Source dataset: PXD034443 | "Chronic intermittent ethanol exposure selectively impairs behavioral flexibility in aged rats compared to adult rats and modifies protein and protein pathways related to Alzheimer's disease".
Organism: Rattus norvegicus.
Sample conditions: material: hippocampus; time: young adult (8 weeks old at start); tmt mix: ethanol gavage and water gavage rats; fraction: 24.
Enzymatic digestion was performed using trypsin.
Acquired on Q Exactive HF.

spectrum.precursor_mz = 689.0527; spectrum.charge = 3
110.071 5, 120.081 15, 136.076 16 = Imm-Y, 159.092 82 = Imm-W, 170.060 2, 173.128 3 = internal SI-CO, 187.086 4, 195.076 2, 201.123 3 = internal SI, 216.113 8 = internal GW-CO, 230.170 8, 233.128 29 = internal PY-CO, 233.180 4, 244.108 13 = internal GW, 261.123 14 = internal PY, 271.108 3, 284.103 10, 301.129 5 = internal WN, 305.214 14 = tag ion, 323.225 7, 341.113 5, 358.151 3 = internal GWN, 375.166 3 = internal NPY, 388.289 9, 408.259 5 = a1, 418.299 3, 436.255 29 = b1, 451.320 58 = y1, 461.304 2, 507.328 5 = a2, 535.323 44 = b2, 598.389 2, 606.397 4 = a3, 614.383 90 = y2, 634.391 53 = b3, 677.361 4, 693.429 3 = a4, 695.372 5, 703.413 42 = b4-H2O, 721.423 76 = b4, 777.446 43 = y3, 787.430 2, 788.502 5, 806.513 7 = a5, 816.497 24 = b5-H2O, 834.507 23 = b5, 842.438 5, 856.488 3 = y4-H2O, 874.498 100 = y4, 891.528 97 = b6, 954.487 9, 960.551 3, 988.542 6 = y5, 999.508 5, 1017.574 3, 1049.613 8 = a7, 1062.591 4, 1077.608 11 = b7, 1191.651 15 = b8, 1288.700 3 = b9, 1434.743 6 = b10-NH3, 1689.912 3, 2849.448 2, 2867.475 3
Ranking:
1. (+304.21)-MVVSIGWNPYYK(+304.21) - 0.99
Mods: a TMTpro tag on the N-terminus and a TMTpro tag on K12 | Error: -0.0 ppm | Backbone bonds with an ion: 11 of 11 | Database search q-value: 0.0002 | Observed mass: 2064.136 Da